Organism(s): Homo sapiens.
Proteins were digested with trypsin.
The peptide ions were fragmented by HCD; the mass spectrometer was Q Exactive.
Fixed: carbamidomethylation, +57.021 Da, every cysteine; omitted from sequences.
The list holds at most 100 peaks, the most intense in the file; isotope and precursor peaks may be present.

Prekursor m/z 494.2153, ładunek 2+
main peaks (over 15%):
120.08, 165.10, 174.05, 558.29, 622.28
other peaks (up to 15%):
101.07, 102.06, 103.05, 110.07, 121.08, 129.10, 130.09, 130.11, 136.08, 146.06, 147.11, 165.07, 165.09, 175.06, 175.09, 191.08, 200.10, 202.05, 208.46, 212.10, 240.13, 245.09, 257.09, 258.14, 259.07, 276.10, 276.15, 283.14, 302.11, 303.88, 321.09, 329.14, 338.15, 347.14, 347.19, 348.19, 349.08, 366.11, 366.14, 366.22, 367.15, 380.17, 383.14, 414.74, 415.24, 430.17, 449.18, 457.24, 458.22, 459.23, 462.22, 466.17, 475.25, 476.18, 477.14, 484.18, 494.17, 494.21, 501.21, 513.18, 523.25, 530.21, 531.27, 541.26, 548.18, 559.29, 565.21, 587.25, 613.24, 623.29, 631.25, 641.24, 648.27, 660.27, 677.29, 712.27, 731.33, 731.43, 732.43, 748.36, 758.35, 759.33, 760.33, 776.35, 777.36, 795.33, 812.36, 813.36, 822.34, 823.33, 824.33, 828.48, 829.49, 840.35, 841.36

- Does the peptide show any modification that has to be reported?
  Yes. Present: dioxidation on W2 and oxidation on M3.

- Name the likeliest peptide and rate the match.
  FW(diox)M(ox)QAEK 90%

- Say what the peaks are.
  101.07 [imm(Q)], 102.06 [imm(E)], 120.08 [imm(F)], 121.08 [imm(F) M+1], 129.10 [y1-H2O], 130.09 [y1-NH3], 130.11 [y1-H2O M+1], 147.11 [y1], 200.10 [internal QA], 258.14 [y2-H2O], 276.10 [internal M(ox)Q], 276.15 [y2], 329.14 [internal QAE], 338.15 [a2], 347.14 [internal M(ox)QA], 347.19 [y3], 348.19 [y3 M+1], 366.11 [internal W(diox)M(ox)], 366.14 [b2], 367.15 [b2 M+1], 449.18 [b3-CH4SO], 457.24 [y4-H2O], 458.22 [y4-NH3], 459.23 [y4-NH3 M+1], 462.22 [parent-CH4SO++], 475.25 [y4], 476.18 [internal M(ox)QAE], 494.17 [internal W(diox)M(ox)Q], 494.21 [parent++], 513.18 [b3], 558.29 [y5-CH4SO], 559.29 [y5-CH4SO M+1], 565.21 [internal W(diox)M(ox)QA], 622.28 [y5], 623.29 [y5 M+1], 641.24 [b4], 648.27 [b5-CH4SO], 712.27 [b5], 776.35 [y6-CH4SO], 777.36 [y6-CH4SO M+1], 822.34 [y6-H2O], 823.33 [y6-NH3], 824.33 [y6-NH3 M+1], 840.35 [y6], 841.36 [y6 M+1]